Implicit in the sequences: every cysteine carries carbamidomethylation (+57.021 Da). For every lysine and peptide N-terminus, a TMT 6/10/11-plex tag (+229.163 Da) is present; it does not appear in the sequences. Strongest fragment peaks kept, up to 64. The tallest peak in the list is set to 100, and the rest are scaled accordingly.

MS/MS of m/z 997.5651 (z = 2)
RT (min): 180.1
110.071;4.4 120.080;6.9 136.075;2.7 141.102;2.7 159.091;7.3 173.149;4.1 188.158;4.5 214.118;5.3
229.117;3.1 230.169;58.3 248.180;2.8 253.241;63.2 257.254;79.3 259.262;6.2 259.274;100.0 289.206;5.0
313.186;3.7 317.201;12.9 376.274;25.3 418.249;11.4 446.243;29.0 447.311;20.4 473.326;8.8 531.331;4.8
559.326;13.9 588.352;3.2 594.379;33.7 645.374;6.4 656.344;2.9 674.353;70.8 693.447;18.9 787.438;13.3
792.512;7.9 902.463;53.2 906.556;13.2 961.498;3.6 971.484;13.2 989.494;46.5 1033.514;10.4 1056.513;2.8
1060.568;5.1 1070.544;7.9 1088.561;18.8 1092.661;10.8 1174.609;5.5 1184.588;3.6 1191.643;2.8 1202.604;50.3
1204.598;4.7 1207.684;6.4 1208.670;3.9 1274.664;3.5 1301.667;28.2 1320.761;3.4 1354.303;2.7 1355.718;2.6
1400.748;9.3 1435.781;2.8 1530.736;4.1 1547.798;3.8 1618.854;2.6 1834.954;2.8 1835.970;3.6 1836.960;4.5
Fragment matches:
* 376.274 = y1 +K
* 447.311 = y2 +A
* 594.379 = y3 +F
* 693.447 = y4 +V
* 792.512 = y5 +V
* 906.556 = y6 +N
* 1092.661 = y8 +SV
* 1207.684 = y9 +D
* 1320.761 = y10 +L
* 1435.781 = y11 +D
* 317.201 = b1 +S
* 446.243 = b2 +E
* 559.326 = b3 +I
* 674.353 = b4 +D
* 787.438 = b5 +L
* 902.463 = b6 +D
* 989.494 = b7 +S
* 1088.561 = b8 +V
* 1202.604 = b9 +N
* 1301.667 = b10 +V
* 1400.748 = b11 +V
* 1547.798 = b12 +F
* 1618.854 = b13 +A
* 656.344 = b4-H2O
* 971.484 = b7-H2O
* 1070.544 = b8-H2O
* 1184.588 = b9-H2O
* 289.206 = a1
* 418.249 = a2
* 531.331 = a3
* 961.498 = a7
* 1060.568 = a8
* 1174.609 = a9
* 214.118 = internal-VN
* 229.117 = internal-ID
* 313.186 = internal-VNV
* 120.080 = imm F
* 230.169 = cleaved tag
First choice: SEIDLDSVNVVFAK (0.99)
Modifications: only the fixed ones
Elemental formula: C84[13C]8H150N18[15N]2O28
Calculated monoisotopic mass: 1993.1138 Da
Precursor error: +0.9 ppm
Bonds covered: 13 of 13
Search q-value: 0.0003
Protein match: Uncharacterized protein (MGAL_10B000373, A0A8B6EN21)
Residues: 191-204

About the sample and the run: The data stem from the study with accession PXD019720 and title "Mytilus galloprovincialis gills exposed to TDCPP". Sample origin: Mytilus galloprovincialis. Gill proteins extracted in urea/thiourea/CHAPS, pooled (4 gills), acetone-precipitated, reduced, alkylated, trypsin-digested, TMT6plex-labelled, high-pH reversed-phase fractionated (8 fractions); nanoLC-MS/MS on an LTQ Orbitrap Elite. The sample: run type: fraction series; material: gills; mixed conditions: control, solvent control (acetone) and TDCPP 10 µg/L at 7 and 28 days; extract: high pH reversed-phase peptide fraction; fraction: fraction 5. Protein cleavage by trypsin. Data were collected on LTQ Orbitrap Elite.